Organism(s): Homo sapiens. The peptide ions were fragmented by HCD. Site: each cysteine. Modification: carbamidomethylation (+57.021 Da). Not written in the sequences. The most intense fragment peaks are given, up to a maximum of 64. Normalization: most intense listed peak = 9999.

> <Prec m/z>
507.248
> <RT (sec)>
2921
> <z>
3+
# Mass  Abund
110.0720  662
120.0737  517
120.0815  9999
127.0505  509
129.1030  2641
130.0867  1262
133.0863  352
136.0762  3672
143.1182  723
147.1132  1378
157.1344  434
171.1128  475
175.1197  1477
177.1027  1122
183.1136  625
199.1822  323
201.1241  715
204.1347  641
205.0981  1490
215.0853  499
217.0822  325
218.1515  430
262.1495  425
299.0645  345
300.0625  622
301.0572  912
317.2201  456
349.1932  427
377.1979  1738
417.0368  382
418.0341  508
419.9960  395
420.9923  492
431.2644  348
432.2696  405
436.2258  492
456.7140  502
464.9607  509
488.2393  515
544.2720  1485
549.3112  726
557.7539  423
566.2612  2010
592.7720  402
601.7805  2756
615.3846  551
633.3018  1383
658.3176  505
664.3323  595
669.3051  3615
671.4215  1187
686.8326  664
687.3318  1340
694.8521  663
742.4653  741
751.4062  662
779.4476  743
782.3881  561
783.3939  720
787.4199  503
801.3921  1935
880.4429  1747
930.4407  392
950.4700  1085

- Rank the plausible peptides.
  FGLASNEHDLSMAK (almost certain, 99%)

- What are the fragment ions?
  147.1132 y1 | 218.1515 y2 | 349.1932 y3 | 436.2258 y4 | 549.3112 y5 | 664.3323 y6 | 801.3921 y7 | 930.4407 y8 | 566.2612 y10++ | 601.7805 y11++ | 658.3176 y12++ | 686.8326 y13++ | 205.0981 b2 | 129.1030 y1-H2O | 130.0867 y1-NH3 | 201.1241 y2-NH3 | 783.3939 y7-H2O | 456.7140 y8-H2O++ | 557.7539 y10-NH3++ | 592.7720 y11-H2O++ | 177.1027 a2 | 143.1182 int(GL-CO) | 171.1128 int(GL) | 110.0720 H immonium | 120.0815 F immonium

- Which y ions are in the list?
  y1, y2, y3, y4, y5, y6, y7, y8, y10, y11, y12 and y13.